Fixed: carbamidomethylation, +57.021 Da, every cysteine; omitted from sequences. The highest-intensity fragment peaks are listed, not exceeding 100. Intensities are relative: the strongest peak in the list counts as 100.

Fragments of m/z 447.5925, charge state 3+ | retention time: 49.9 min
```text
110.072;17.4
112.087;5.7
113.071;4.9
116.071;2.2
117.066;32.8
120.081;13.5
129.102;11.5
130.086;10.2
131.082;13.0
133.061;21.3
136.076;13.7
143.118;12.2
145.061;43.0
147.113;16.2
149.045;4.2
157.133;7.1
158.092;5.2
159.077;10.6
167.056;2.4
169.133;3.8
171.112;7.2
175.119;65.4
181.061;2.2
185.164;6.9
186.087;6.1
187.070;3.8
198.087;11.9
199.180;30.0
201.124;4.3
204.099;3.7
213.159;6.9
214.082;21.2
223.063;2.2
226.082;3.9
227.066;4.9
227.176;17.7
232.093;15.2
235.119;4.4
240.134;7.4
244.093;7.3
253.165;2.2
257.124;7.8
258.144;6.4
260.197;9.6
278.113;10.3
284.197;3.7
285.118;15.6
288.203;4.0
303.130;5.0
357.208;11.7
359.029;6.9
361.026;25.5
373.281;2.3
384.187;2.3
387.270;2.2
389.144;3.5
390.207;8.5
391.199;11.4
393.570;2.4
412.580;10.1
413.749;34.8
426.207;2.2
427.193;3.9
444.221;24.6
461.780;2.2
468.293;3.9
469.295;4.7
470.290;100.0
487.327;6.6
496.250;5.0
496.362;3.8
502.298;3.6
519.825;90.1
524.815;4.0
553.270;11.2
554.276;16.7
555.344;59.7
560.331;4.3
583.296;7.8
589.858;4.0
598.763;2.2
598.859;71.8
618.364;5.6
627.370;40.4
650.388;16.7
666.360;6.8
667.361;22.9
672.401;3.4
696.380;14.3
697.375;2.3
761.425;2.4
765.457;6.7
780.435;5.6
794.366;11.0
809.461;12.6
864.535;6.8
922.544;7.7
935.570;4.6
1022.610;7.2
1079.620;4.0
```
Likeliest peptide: SGSAVLLLRPGDR (99%)
Modified residues: none | Calculated mass: 1339.7572 Da | Precursor error: -1.1 ppm | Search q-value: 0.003 | Protein match: Collagen alpha-1(VIII) chain (COL8A1, P27658) | Observed mass: 1339.756 Da
Marked peaks:
112.09,imm R-17
117.07,a2
131.08,SA-28 internal
143.12,AV-28 internal
145.06,b2
158.09,y1-17
159.08,SA internal
171.11,AV internal
175.12,y1
185.16,VL-28 internal
199.18,LL-28 internal
204.10,a3
213.16,VL internal
214.08,b3-18
227.18,LL internal
232.09,b3
240.13,SAV-18 internal
258.14,SAV internal
284.20,AVL internal
285.12,b4-18
303.13,b4
357.21,y6^2+
384.19,b5-18
413.75,y7^2+
426.21,y4-18
427.19,y4-17
444.22,y4
461.78,y8-17^2+
470.29,y8^2+
496.36,LLLR internal
519.83,y9^2+
555.34,y10^2+
583.30,y5-17
589.86,y11-18^2+
598.86,y11^2+
618.36,y12-18^2+
627.37,y12^2+
696.38,y6-17
809.46,y7-17
922.54,y8-17

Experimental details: Organism of origin: Homo sapiens. Recorded for this sample: material: tumor tissue; clinical group: adamantinomatous craniopharyngioma. The enzyme used for digestion was trypsin. How were the spectra acquired? On Q Exactive Plus, using HCD.